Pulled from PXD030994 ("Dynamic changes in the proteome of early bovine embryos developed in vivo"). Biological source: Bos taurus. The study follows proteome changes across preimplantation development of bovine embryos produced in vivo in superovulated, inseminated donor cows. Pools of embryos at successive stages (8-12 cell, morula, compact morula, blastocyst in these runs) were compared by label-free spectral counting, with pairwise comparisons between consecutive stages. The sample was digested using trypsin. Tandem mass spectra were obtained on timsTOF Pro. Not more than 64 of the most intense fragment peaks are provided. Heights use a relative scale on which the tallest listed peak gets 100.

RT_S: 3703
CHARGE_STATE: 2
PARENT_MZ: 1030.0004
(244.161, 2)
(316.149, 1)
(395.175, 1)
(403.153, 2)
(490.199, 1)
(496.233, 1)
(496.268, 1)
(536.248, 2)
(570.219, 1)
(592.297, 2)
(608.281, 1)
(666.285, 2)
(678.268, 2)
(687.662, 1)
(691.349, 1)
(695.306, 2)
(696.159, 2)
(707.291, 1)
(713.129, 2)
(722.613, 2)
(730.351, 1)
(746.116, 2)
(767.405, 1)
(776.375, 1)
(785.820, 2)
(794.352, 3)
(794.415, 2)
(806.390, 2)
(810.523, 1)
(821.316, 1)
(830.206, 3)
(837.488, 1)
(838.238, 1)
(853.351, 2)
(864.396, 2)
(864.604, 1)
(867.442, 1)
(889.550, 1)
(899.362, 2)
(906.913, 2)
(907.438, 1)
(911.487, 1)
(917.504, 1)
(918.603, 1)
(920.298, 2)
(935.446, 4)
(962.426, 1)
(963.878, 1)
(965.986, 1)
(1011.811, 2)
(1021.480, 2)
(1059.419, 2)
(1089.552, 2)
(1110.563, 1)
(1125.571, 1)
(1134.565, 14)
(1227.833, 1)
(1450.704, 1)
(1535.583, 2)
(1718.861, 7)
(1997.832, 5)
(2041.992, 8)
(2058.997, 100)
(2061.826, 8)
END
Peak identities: 592.297 y5; 691.349 y6 +V; 806.390 y7 +D; 1134.565 y10 +SIQ; 1718.861 y15; 1125.571 b10; 666.285 b6-H2O; 794.352 b7-H2O; 907.438 b8-H2O; 1450.704 b13-NH3; 1021.480 prec-NH3++; 2058.997 prec
Likeliest peptide: EPNPM(ox)VQLSIQDVTQESK - 0.90
PTMs: oxidation on M5 | Calculated monoisotopic mass: 2057.9939 Da | Share of listed intensity explained: 59%